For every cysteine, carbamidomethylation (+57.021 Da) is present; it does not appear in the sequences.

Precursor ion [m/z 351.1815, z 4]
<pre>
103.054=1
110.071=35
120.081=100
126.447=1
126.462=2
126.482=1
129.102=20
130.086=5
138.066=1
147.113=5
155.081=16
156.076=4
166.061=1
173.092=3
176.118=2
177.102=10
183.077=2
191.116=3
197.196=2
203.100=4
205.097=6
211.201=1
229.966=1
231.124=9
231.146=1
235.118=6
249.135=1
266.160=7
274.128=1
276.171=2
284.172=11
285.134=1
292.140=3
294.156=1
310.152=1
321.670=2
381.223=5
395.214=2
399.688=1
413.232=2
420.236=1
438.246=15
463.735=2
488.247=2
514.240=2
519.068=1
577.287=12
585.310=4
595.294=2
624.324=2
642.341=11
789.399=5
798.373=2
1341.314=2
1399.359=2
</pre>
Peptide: EAFKHFGFGPHK (secure, 99%)
Chemical formula: C68H92N18O15
Theoretical neutral mass: 1400.6990 Da
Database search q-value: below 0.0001
Species: Sordaria macrospora
Measured neutral mass: 1400.697 Da
Residues whose order the peaks leave open: E1-K4
Assignments: 110.071 is immonium H, 120.081 is immonium F, 129.102 is y1-H2O, 130.086 is y1-NH3, 147.113 is y1, 155.081 is int GP, 173.092 is a2, 177.102 is int FG-CO, 183.077 is b2-H2O, 191.116 is y3^2, 205.097 is int FG, 235.118 is int PH, 266.160 is y2-H2O, 276.171 is int FK, 284.172 is y2, 285.134 is int HF, 292.140 is int GPH, 321.670 is y6^2, 381.223 is y3, 413.232 is int FKH, 420.236 is y4-H2O, 438.246 is y4, 463.735 is y8^2, 585.310 is y5, 595.294 is b5-H2O, 642.341 is y6, 789.399 is y7

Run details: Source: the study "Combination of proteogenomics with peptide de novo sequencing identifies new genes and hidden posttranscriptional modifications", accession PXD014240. Source species: Sordaria macrospora. Recorded for this sample: strain: R19027 (wild type); genotype: wild type; genome: PRJNA391581; material: mycelium; time: 7 days; medium: BMM liquid medium; method: trypsin digestion, pH 8. The digesting enzyme was trypsin.